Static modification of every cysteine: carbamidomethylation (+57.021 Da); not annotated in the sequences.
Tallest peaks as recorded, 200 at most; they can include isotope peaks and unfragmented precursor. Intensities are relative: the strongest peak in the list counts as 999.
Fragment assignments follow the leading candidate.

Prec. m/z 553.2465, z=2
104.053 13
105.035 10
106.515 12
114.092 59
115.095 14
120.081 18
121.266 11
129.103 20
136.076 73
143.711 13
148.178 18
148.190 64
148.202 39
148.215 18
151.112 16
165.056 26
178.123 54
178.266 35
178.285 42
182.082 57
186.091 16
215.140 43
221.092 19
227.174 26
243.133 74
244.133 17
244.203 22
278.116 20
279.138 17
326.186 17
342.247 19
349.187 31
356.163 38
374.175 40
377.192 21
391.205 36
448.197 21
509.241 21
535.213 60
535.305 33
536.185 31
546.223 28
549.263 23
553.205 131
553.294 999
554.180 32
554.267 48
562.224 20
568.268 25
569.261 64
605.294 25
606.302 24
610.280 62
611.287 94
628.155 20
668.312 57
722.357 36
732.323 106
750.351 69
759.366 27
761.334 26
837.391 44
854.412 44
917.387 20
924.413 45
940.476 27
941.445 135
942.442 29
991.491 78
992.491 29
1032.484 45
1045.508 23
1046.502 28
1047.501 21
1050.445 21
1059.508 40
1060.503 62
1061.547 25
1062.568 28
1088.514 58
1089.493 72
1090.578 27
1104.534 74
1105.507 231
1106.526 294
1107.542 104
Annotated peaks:
Imm-M 104.05
Imm-Y 136.08
y1 182.08
a2 215.14
int. YG 221.09
b2 243.13
int. YGG 278.12
b3-H2O 356.16
b3 374.18
c3 391.21
y6 569.26
c5-H 610.28
c5 611.29
c6 668.31
a7 722.36
y7 732.32
b7 750.35
b8 837.39
c8 854.41
b9 924.41
c9 941.45
c9 isotope 942.44
Peptide call: ELMYGGVSSY
Confidence in the match: very high
Formula: C49H72N10O17S
Theoretical neutral mass: 1104.4798 Da
Precursor error: -1.2 ppm
Intensity explained: 25%
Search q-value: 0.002
Neutral mass: 1104.478 Da
Order not shown by the fragments: E1-L2

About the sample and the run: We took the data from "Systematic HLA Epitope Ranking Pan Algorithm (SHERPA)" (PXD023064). Species of origin: Homo sapiens. The workflow contained no protease digestion step. The peptide ions were fragmented by EThcD; the mass spectrometer was Orbitrap Fusion Lumos.